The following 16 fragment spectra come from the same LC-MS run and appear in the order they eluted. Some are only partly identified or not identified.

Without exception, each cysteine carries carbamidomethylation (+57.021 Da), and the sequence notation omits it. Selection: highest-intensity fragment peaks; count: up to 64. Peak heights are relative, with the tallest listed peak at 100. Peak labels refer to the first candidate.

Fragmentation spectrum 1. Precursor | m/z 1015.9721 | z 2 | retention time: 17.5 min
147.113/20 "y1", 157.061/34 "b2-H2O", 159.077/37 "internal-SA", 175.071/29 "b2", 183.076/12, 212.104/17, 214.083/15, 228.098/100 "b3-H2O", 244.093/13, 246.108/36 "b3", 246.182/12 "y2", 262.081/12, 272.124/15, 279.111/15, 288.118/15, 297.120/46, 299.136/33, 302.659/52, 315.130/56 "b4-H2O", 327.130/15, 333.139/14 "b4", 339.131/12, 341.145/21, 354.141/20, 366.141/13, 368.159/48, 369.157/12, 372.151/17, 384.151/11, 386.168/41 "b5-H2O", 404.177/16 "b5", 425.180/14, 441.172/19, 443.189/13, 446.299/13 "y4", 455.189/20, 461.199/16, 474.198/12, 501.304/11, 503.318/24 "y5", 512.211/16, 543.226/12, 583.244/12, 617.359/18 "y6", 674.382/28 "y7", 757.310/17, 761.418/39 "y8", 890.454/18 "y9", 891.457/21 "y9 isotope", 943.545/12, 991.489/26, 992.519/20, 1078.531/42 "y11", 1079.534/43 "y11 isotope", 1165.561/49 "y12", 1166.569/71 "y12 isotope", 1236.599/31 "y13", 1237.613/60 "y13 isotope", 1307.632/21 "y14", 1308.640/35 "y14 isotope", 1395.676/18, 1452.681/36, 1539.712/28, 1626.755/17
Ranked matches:
1. SSASASSGSAASSTESGNGSLVK via the M+2 peak (confidence 0.99)
Explained intensity: 55%
Protein: Coatomer subunit beta (EmuJ_000777200, A0A068Y5X9)
Taxon: Echinococcus multilocularis
Residues whose order the peaks leave open: S6-S9, S13-T14, S20-L21

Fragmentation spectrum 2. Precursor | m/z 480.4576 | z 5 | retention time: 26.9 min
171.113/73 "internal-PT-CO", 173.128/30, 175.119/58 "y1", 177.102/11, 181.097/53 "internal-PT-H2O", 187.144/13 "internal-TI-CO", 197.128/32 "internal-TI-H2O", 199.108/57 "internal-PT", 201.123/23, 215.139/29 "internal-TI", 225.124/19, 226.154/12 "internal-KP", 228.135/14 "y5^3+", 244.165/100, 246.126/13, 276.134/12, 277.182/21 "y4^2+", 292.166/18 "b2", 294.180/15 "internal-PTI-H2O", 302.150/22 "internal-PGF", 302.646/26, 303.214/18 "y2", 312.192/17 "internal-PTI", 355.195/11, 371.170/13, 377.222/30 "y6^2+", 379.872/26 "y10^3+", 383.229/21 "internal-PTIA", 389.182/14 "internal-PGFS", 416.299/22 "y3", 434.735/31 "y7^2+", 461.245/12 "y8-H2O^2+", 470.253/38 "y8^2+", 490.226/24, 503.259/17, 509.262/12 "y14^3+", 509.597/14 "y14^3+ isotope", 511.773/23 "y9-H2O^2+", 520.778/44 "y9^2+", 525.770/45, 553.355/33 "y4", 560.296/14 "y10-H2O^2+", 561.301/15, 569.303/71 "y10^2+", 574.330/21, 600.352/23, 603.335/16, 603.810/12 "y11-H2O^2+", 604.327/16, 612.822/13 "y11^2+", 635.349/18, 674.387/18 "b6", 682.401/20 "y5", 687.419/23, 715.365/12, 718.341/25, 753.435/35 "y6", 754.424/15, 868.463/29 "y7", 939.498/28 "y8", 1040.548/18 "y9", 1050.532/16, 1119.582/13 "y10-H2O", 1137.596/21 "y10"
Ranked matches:
1. YKPTIAPTPGFSPTADAEHLKR via the M+1 peak (confidence 0.99)
Explained intensity: 66%
Protein: Annexin (EmuJ_000925300, A0A068YE52)
Taxon: Echinococcus multilocularis
Residues whose order the peaks leave open: Y1-K2, P3-A6, P7-T8, P9-F11

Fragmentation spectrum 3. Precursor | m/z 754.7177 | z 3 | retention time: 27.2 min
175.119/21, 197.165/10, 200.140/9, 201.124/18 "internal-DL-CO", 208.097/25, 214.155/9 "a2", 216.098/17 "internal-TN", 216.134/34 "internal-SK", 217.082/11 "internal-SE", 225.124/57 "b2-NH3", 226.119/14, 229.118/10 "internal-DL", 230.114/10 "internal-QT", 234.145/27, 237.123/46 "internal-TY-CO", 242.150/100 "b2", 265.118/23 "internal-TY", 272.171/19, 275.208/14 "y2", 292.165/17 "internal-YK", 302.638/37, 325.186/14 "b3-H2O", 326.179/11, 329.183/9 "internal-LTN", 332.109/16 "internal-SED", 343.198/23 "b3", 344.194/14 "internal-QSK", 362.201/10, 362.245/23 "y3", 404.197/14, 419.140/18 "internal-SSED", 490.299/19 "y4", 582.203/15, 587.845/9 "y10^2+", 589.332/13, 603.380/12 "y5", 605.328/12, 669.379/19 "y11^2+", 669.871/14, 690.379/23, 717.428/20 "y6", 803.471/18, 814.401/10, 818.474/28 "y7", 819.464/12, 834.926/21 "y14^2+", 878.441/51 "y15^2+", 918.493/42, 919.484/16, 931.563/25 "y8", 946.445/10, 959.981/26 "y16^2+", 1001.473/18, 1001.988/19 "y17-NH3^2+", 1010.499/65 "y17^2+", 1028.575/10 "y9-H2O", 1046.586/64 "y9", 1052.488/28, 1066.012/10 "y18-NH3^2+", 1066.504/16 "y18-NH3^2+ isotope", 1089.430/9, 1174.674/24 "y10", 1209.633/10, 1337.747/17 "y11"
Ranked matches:
1. LQTYSSEDYKDLTNLQSKK via the M+1 peak (confidence 0.99)
Explained intensity: 68%
Protein: Spectrin alpha actinin (EmuJ_000151600, A0A087VZH0)
Taxon: Echinococcus multilocularis
Residues whose order the peaks leave open: L1-Q2, S6-D8

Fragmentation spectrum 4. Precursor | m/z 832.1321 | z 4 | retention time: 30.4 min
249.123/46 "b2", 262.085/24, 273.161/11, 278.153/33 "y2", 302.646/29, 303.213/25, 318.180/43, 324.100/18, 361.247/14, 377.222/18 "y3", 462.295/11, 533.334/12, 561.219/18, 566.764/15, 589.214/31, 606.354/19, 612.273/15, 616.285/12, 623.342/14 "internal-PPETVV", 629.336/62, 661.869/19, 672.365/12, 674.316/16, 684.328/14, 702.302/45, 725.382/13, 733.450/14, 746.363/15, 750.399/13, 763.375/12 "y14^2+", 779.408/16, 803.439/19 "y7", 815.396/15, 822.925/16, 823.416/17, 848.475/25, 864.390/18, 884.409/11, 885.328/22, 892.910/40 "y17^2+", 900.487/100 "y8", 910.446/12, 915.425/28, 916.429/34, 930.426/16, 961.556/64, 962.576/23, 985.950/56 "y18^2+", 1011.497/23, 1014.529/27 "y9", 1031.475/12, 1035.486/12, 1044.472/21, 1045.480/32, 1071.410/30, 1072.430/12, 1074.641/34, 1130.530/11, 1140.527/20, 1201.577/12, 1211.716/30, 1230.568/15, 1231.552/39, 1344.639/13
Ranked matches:
1. TFNM(+15.99)KPGSTCTIWGSDSDATHNPPETVVMK via the M+1 peak (confidence 0.85)
2. other (confidence 0.15)
Explained intensity: 24%
Protein: Lamin (EmuJ_000973400, A0A068YFE8)
Taxon: Echinococcus multilocularis
Residues whose order the peaks leave open: T1-F2, N3-I12, G14-D16, S17-H21, P24-V27, M29-K30

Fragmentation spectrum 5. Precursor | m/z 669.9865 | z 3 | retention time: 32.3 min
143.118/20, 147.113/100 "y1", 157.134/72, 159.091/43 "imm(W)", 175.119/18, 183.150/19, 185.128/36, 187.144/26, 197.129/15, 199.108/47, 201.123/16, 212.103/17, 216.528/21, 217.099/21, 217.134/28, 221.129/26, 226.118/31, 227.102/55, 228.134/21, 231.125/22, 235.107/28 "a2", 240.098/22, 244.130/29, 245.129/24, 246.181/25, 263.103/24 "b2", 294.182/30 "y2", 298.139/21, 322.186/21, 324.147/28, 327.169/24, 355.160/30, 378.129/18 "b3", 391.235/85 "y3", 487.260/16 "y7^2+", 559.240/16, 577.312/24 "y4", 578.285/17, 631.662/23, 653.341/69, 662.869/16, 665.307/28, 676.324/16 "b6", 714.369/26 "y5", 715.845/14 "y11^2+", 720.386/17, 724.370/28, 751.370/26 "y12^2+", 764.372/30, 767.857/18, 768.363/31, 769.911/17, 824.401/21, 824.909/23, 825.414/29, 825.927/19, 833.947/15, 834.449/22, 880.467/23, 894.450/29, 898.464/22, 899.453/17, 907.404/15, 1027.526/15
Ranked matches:
1. FDDKAVQDDMKHWPFK via the M+1 peak (confidence 0.99)
Explained intensity: 26%
Protein: Heat shock 70 kDa protein 4 (EmuJ_001085400, A0A068YEZ5)
Taxon: Echinococcus multilocularis
Residues whose order the peaks leave open: F1-D2, Q7-D9, M10-K11

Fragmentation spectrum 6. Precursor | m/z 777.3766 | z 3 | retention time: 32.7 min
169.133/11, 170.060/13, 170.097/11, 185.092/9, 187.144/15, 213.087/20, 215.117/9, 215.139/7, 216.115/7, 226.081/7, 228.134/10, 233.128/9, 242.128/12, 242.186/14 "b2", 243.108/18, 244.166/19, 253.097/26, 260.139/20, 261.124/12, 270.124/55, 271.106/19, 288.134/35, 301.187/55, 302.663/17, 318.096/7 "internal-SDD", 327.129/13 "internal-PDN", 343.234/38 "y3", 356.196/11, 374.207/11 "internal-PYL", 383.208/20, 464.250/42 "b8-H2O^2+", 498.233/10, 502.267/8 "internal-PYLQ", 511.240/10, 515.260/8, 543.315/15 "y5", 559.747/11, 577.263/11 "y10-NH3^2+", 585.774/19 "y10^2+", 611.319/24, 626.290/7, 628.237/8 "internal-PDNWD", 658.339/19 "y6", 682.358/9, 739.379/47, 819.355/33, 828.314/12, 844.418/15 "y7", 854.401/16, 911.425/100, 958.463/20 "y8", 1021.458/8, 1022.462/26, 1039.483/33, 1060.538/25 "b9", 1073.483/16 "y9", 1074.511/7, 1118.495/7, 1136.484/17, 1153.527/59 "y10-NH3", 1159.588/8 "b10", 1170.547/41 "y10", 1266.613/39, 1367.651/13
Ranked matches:
1. IKPYLQSDDVPDNWDAEPVK via the M+1 peak (confidence 0.80)
2. IKPYLQ(+0.98)SDDVPDNWDAEPVK (confidence 0.05)
The extra dalton could be deamidation or an isotope peak.
Protein: Protein disulfide-isomerase (EmuJ_000094600, A0A087VY02)
Taxon: Echinococcus multilocularis

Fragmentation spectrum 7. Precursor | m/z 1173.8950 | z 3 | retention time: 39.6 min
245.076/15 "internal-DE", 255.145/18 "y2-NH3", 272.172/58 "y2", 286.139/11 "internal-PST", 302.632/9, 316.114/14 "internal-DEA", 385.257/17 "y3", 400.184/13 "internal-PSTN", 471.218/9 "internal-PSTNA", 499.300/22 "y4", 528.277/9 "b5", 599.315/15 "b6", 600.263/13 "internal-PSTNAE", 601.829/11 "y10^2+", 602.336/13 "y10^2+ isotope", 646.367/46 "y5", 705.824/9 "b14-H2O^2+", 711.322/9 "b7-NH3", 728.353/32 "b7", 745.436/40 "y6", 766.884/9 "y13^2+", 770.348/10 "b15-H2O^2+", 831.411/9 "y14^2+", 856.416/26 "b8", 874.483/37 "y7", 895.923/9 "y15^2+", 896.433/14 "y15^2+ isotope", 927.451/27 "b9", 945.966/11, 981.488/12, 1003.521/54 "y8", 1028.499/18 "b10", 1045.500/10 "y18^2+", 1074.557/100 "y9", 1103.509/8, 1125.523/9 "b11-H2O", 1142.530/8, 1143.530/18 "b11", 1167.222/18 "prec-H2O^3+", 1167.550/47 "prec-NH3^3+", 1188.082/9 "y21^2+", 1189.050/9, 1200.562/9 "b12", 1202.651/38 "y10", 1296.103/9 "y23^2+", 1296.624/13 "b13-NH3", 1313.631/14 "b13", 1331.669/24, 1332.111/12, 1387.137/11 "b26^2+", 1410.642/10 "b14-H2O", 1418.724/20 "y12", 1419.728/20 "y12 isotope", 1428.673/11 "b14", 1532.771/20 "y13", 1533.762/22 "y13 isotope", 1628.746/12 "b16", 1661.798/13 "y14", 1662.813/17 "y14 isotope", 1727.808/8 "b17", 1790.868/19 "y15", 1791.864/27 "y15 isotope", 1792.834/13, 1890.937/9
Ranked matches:
1. KPSTNAEQATN(+0.98)GLDEAVEENSEKAEEVFNLPR via the M+2 peak (confidence 0.90)
Explained intensity: 90%
Protein: Mitochondrial import receptor subunit tom70 (EmuJ_001104500, A0A068YET1)
Taxon: Echinococcus multilocularis
Residues whose order the peaks leave open: K1-N5, E15-A16, S21-E22, P31-R32

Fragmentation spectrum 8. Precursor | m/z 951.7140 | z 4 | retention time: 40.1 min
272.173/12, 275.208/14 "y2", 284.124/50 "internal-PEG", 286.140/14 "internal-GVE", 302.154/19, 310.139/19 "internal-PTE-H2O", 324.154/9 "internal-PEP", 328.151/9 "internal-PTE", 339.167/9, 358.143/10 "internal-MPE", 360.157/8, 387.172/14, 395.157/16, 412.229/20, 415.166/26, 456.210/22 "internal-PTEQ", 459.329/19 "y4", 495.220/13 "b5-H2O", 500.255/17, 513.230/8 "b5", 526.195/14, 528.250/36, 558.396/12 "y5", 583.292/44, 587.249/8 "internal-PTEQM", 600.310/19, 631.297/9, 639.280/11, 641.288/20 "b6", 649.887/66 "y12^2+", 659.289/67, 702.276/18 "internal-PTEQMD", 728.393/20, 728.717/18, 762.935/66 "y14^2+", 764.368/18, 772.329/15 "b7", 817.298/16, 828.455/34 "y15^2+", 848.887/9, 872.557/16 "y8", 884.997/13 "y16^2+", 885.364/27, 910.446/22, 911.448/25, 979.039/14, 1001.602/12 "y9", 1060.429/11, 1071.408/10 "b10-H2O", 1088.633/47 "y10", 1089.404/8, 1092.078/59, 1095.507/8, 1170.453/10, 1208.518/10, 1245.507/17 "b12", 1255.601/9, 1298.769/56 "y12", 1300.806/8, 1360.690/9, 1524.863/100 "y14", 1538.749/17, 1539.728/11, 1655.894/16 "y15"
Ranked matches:
1. ANPTEQMDDSVGVEEPEGM(+15.99)LMPEPISESQVVALKK via the M+3 peak (confidence 0.75)
2. ANPTEQM(+15.99)DDSVGVEEPEGMLMPEPISESQVVALKK via the M+3 peak (confidence 0.15)
The fragments leave the site open.
Protein: Calpain A (EmuJ_000911200, A0A068Y9K5)
Taxon: Echinococcus multilocularis

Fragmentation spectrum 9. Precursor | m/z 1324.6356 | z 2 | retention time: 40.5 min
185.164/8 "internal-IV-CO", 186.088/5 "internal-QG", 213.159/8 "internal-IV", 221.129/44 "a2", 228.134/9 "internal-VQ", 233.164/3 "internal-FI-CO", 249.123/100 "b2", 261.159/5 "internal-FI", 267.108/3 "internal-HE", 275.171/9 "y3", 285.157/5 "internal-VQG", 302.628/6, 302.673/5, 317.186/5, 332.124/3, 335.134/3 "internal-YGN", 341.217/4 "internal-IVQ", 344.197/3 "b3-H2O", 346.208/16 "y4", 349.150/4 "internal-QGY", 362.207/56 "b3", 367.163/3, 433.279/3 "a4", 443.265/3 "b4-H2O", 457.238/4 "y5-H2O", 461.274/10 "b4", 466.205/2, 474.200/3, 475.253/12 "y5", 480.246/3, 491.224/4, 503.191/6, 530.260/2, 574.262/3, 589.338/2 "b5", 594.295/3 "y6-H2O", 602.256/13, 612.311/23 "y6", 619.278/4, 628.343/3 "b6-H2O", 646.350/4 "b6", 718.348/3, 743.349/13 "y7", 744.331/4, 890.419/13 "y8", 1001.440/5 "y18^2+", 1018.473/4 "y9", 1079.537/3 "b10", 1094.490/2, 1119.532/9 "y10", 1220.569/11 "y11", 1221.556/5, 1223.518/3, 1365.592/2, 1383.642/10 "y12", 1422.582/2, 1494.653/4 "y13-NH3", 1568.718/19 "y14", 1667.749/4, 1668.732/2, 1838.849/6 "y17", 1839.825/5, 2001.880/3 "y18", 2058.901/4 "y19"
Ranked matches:
1. TFIVQGYGNVGQYTTQFMHEAGAK via the M+1 peak (confidence 0.99)
Explained intensity: 83%
Protein: Glutamate dehydrogenase (A0A068Y8H1)
Taxon: Echinococcus multilocularis
Residues whose order the peaks leave open: T1-F2, G8-V10, G11-Q12, G22-K24

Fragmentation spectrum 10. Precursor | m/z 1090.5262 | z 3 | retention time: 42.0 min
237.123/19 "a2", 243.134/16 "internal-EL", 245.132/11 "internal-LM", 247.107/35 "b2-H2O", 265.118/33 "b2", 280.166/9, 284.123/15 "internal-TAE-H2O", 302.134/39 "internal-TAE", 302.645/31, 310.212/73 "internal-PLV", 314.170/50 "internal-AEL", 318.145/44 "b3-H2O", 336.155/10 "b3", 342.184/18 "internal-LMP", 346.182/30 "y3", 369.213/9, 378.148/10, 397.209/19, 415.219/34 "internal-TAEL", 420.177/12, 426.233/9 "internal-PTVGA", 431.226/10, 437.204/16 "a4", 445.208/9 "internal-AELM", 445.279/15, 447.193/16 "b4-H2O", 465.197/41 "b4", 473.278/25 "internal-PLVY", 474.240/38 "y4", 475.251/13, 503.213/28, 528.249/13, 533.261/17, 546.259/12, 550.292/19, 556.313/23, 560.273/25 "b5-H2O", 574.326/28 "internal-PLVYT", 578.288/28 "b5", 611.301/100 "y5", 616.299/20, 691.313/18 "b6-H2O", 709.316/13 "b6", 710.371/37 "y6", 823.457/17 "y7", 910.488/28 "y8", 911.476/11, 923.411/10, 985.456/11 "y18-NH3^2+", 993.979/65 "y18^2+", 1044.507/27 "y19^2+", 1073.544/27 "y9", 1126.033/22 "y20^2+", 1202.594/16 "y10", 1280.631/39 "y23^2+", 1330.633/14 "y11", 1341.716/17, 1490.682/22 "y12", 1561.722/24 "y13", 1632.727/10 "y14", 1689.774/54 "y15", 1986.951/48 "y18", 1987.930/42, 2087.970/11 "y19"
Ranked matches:
1. YTAELMPLVYTPTVGAACQEYSLVHQNGR via the M+1 peak (confidence 0.99)
Explained intensity: 79%
Protein: Malic enzyme (EmuJ_001145700, A0A068YNF1)
Taxon: Echinococcus multilocularis
Residues whose order the peaks leave open: Y1-T2, P7-V9, P12-V14, N27-R29

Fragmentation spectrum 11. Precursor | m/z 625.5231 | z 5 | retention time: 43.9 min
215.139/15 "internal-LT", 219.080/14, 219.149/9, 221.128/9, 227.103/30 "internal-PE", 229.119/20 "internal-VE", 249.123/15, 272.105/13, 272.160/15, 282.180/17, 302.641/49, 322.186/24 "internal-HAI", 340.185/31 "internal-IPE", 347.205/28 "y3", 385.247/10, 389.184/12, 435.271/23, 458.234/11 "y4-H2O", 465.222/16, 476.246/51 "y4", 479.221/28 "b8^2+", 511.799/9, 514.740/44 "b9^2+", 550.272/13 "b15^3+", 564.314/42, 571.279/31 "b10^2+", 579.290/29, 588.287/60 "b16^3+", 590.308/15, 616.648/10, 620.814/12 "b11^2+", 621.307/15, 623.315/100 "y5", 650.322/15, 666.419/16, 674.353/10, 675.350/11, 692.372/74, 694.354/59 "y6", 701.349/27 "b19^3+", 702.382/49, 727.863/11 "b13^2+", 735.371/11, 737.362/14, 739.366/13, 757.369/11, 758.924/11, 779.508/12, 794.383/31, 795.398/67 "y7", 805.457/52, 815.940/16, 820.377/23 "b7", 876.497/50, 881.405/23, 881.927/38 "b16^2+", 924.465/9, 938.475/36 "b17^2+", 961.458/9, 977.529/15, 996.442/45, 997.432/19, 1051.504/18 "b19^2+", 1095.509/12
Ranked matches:
1. RVEAFGCHAIVVDGHNIPELLTAFETAR via the M+1 peak (confidence 0.99)
Explained intensity: 48%
Residues whose order the peaks leave open: R1-C7, V12-D13, G14-H15, P18-E19, T26-R28

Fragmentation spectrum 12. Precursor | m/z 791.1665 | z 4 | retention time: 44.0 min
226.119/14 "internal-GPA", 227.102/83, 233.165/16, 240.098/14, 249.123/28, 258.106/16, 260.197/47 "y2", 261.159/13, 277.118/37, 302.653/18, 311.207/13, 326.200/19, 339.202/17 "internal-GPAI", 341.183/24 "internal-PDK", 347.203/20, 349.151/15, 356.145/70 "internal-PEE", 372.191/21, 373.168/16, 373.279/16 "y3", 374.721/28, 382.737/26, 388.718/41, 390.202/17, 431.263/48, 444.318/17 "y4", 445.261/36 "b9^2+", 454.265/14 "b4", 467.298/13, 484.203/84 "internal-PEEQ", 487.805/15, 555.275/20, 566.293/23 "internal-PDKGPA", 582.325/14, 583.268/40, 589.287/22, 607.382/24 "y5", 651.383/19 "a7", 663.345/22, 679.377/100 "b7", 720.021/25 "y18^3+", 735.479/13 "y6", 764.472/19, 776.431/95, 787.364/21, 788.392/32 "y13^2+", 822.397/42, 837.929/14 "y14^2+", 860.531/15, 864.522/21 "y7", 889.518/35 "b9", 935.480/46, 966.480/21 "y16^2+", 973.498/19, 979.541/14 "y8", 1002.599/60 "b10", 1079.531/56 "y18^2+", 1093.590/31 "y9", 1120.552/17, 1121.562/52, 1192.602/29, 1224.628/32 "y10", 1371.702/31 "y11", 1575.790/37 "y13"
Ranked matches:
1. LPDKGPAIPLPEEQVGFFMNDEKYAILK via the M+2 peak (confidence 0.65)
2. LPDKGPAPILPEEQVGFFMNDEKYAILK via the M+2 peak (confidence 0.30)
The order of two neighbouring residues is in doubt.

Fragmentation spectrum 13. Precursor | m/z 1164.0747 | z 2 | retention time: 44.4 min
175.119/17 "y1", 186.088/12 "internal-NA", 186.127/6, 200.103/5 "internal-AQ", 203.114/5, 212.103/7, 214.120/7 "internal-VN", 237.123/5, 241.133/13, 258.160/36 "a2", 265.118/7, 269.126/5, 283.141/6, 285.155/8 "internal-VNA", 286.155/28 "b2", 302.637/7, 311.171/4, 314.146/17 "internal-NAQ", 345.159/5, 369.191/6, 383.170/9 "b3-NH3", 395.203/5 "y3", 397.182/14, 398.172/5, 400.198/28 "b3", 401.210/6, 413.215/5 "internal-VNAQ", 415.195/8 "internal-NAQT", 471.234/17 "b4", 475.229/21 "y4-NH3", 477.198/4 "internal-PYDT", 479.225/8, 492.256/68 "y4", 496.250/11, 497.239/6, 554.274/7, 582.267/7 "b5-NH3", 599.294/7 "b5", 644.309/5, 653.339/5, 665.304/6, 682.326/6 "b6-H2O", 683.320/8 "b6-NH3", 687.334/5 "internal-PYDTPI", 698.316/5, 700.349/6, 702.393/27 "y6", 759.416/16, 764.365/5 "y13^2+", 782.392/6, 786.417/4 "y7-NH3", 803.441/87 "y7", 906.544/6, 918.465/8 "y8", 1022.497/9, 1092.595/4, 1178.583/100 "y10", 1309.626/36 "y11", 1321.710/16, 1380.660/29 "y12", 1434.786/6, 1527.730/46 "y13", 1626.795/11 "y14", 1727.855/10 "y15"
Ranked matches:
1. WVNAQTVFAMPYDTPIPGYR via the M+1 peak (confidence 0.99)
Explained intensity: 76%
Residues whose order the peaks leave open: W1-V2, P11-Y12, P15-I16, G18-Y19

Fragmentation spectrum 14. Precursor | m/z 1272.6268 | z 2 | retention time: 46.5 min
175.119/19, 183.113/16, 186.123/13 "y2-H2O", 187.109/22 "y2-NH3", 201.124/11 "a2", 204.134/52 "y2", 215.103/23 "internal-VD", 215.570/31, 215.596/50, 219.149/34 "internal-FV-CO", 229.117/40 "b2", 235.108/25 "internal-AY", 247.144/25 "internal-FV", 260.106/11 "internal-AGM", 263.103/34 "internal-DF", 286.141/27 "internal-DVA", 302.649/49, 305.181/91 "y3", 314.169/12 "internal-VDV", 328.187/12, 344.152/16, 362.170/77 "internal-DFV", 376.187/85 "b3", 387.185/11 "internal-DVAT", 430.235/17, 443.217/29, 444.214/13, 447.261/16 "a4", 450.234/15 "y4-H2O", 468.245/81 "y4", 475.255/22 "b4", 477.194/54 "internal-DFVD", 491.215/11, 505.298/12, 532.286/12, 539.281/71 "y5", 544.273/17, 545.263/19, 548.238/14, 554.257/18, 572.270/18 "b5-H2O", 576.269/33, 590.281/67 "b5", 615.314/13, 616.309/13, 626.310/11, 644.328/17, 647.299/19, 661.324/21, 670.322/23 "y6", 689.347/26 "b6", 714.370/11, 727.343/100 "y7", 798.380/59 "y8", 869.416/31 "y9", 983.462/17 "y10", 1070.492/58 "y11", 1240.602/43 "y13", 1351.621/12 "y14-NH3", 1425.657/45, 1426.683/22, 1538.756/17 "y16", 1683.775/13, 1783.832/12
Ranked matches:
1. LDFVDVATGSLGQGLSNAAGMAYTGK via the M+1 peak (confidence 0.99)
Explained intensity: 69%
Residues whose order the peaks leave open: L1-D2, A7-S10, L11-Q13, G14-L15, G25-K26

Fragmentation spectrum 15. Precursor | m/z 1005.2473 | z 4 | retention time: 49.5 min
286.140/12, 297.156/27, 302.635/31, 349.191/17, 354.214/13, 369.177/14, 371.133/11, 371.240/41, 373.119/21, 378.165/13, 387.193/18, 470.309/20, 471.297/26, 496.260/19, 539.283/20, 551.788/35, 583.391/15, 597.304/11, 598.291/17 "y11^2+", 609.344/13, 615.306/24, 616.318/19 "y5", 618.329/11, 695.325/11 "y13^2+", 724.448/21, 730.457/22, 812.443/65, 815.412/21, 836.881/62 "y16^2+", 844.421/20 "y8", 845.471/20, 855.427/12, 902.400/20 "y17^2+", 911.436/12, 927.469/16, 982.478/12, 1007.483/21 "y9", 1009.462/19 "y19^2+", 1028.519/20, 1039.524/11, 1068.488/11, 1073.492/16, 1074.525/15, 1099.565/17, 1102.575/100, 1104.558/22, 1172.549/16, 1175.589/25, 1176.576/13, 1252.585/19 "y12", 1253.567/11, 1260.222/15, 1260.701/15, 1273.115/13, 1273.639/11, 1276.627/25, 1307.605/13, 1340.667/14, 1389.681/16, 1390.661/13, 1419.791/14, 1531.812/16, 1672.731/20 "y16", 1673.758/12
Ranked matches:
1. ALSGGLMPVSAVLANDEIM(+15.99)LTIMPGEHGSTYGGNPLACR via the M+2 peak (confidence 0.30)
2. ALSGGLM(+15.99)PVSAVLANDEIMLTIMPGEHGSTYGGNPLACR via the M+2 peak (confidence 0.25)
3. other (confidence 0.45)
The fragments leave the site open.

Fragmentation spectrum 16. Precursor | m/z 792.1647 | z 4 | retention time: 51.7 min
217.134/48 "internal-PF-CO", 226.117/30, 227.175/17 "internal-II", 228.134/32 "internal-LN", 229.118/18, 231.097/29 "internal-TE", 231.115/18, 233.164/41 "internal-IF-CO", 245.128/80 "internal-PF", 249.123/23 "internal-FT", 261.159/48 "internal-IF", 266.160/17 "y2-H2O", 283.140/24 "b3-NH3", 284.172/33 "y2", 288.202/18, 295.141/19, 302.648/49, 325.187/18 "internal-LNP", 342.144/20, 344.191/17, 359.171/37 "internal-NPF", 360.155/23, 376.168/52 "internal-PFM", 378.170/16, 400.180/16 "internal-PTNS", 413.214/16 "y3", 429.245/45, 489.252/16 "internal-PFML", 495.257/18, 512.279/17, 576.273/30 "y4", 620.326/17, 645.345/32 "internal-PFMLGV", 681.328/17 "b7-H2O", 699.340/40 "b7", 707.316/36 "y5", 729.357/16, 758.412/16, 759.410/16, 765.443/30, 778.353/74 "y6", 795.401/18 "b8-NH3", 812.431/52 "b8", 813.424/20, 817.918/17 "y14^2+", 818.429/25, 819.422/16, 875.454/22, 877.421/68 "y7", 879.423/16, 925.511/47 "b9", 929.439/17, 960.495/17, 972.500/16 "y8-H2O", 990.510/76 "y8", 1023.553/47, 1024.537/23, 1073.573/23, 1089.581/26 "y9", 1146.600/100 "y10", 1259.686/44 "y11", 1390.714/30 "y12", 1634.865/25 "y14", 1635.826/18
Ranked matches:
1. GNKPTNSIIFTELNPFMLGVIVAMYEHK via the M+2 peak (confidence 0.90)
2. GNKPTNSIIFTELN(+0.98)PFMLGVIVAMYEHK via the M+1 peak (confidence 0.05)
The extra dalton could be deamidation or an isotope peak.
Explained intensity: 67%
Protein: Glucose-6-phosphate isomerase (PGI, A7LKP5)
Taxon: Echinococcus multilocularis
Residues whose order the peaks leave open: G1-S7, F10-N14, P15-F16, H27-K28

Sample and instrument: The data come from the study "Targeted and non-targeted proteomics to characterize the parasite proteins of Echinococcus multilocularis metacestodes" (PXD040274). The sample originates from Echinococcus multilocularis. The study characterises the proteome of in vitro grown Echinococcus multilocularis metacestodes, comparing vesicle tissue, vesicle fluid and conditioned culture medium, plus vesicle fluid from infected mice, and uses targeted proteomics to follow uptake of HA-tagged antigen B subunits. Sample conditions: material: metacestode vesicle tissue; method: nanoLC C18, Q Exactive, data-dependent label-free. Protease used: trypsin. MS2 fragmentation method: HCD.